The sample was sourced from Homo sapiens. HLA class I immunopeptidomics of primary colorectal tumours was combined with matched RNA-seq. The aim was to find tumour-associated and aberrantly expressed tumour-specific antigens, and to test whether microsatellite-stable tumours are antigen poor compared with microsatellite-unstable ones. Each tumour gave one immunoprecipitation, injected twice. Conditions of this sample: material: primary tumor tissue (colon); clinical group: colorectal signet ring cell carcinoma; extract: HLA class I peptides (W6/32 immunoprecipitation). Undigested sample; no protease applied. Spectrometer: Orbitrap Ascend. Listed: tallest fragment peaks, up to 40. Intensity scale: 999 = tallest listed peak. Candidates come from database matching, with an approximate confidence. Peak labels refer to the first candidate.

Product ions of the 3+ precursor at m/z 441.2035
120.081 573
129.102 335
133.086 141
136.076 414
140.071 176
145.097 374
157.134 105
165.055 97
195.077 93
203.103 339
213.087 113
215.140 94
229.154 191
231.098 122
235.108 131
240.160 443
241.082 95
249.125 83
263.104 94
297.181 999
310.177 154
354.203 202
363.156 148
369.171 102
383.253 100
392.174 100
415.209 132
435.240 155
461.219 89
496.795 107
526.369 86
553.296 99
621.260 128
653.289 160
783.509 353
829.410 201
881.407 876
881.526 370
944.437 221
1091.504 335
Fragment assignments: y2 +KY = 310.18, y4 +KD = 553.30, y6 +FE = 829.41, y6²⁺ = 415.21, y7 +D = 944.44, y8 +F = 1091.50, b2 +TE = 231.10, b2-H2O = 213.09, a2 = 203.10, imm. F = 120.08, imm. Y = 136.08
Hits:
#1 TEFDFEKDKY, probability 99%
Mods: none
Calculated mass: 1320.5874 Da
Intensity explained: 30%
Cleavages seen: 5 of 9
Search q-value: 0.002
Neutral mass: 1320.589 Da
Order not shown by the fragments: T1-E2, F5-E6, K7-D8, K9-Y10